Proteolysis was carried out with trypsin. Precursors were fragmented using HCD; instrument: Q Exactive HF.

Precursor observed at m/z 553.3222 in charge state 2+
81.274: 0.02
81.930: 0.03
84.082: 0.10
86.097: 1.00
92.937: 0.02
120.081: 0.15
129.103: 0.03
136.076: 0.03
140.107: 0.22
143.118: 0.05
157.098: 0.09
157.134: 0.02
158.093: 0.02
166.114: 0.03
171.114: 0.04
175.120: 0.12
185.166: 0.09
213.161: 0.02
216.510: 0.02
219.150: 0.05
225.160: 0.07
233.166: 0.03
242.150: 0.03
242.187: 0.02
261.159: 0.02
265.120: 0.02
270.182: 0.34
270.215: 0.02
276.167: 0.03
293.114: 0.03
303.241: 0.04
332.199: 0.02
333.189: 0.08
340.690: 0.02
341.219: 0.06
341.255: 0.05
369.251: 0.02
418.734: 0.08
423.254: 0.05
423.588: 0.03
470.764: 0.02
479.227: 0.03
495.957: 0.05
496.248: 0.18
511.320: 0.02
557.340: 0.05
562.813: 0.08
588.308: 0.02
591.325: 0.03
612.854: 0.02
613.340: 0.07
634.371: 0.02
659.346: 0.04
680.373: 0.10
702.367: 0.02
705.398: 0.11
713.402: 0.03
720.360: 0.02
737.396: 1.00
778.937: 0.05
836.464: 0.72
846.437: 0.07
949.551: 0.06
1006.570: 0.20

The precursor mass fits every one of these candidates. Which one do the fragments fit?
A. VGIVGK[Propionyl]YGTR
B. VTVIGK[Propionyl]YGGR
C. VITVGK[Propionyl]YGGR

A. Ion types: b and y; matched: 14 for A, 2 for B and 3 for C.

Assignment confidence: fairly confident, 90%
Fragment ions: 175.12 [y1]; 276.17 [y2]; 333.19 [y3]; 496.25 [y4]; 680.37 [y5]; 340.69 [y5^2]; 737.40 [y6]; 836.46 [y7]; 418.73 [y7^2]; 949.55 [y8]; 1006.57 [y9]; 157.10 [b2]; 270.18 [b3]; 369.25 [b4]; 158.09 [y1-NH3]; 479.23 [y4-NH3]; 129.10 [a2]; 242.19 [a3]; 341.26 [a4]; 143.12 [internal GI-CO]; 171.11 [internal GI]; 185.17 [internal IV-CO]; 213.16 [internal IV]; 242.15 [internal GK[Propionyl]]; 341.22 [internal VGK[Propionyl]]; 86.10 [immonium L/I]; 136.08 [immonium Y]